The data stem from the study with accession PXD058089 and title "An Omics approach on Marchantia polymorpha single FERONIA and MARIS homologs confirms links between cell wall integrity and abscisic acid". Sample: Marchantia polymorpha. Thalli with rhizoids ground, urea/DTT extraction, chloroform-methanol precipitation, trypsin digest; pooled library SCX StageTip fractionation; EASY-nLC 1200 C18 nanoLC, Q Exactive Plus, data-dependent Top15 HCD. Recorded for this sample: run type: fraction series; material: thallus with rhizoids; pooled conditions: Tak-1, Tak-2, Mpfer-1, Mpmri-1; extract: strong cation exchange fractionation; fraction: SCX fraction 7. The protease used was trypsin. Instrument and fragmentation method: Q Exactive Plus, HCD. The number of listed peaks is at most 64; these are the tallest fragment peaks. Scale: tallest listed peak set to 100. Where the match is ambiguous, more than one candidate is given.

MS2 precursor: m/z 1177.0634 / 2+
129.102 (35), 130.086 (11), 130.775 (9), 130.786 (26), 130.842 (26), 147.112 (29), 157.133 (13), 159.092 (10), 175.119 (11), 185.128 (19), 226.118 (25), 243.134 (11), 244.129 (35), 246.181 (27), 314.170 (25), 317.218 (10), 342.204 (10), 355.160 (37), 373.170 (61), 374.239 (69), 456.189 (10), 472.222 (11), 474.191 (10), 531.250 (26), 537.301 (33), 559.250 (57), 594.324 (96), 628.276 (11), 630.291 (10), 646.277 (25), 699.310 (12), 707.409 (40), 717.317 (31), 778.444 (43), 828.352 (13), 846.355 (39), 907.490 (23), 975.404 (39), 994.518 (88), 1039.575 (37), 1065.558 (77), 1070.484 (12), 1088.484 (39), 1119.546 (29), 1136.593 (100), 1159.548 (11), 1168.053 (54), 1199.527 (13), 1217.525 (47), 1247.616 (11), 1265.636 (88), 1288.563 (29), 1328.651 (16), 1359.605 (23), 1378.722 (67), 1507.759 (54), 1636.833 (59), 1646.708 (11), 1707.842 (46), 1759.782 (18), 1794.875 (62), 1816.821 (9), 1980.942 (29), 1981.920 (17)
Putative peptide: DKEWSAEELEAASEALGYGAVK
How sure: 99%
Modifications: none | Calculated monoisotopic mass: 2352.1121 Da | Explained intensity: 86% | Bonds covered: 21 of 21 | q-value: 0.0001 | Taxon: Marchantia polymorpha | Measured neutral mass: 2352.112 Da | Order not shown by the fragments: none
Peak annotations: 129.10 y1-H2O, 130.09 y1-NH3, 147.11 y1, 157.13 int AL-CO, 159.09 W immonium, 185.13 int AL, 226.12 b2-H2O, 243.13 int EL, 244.13 b2, 246.18 y2, 314.17 int LEA, 317.22 y3, 355.16 b3-H2O, 373.17 b3, 374.24 y4, 537.30 y5, 559.25 b4, 594.32 y6, 628.28 b5-H2O, 646.28 b5, 699.31 b6-H2O, 707.41 y7, 717.32 b6, 778.44 y8, 828.35 b7-H2O, 846.36 b7, 907.49 y9, 975.40 b8, 994.52 y10, 1065.56 y11, 1070.48 b9-H2O, 1088.48 b9, 1119.55 y21²⁺, 1136.59 y12, 1168.05 precursor-H2O²⁺, 1199.53 b10-H2O, 1217.53 b10, 1247.62 y13-H2O, 1265.64 y13, 1288.56 b11, 1359.61 b12, 1378.72 y14, 1507.76 y15, 1646.71 b15, 1707.84 y17, 1759.78 b16, 1794.88 y18, 1816.82 b17, 1980.94 y19